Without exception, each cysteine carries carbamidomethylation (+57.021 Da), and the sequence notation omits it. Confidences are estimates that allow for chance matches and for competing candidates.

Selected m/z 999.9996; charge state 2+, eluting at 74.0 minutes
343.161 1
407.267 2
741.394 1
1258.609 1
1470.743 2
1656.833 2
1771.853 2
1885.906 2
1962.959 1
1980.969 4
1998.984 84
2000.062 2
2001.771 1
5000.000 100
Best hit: LWIDNVGEMDIINHTTK - 60%; else something unlisted - 40%
Precursor neutral mass: 1997.985 Da
Ions assigned: b6 = 741.394, y11 = 1258.609, y16 = 1885.906, precursor = 1998.984

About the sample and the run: In terms of species, the sample is from Adineta vaga. Sample details: material: whole animal soluble protein extract. Digestion enzyme: trypsin. Acquisition was done on timsTOF Pro.